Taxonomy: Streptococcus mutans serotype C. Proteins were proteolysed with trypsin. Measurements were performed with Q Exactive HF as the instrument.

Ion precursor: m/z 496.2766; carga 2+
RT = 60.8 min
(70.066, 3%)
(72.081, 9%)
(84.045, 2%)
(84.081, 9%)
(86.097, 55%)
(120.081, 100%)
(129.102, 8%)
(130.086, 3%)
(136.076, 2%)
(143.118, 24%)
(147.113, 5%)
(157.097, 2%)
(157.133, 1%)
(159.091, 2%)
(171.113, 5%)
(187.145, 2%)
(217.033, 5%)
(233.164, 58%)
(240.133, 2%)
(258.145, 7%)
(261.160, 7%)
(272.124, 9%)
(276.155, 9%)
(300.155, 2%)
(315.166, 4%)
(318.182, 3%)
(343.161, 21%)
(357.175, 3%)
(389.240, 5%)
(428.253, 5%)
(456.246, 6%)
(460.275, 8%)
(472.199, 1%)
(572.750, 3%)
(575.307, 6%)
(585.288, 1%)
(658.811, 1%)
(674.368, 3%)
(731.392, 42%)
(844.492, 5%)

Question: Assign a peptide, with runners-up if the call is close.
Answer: FLGVDAIEK (confidence 99%)

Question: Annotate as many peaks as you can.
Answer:
120.081	Imm-F
233.164	a2
86.097	Imm-L/I
731.392	y7
143.118	internal LG-CO
343.161	internal GVDA
72.081	Imm-V
84.081	Imm-K-NH3
272.124	internal GVD
276.155	y2
460.275	y4
129.102	y1-H2O
261.160	b2
258.145	y2-H2O
575.307	y5
171.113	internal LG
147.113	y1
389.240	y3
318.182	b3
674.368	y6
130.086	y1-NH3
300.155	internal DAI
84.045	Imm-E-H2O
157.097	internal GV

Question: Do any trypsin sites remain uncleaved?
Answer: Missed cleavages: none.

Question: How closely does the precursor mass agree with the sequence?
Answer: Theoretical m/z = 496.2766, thus error = +0.1 ppm.

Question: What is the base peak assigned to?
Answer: The m/z 120.081 peak is Imm-F, meaning the immonium ion of phenylalanine.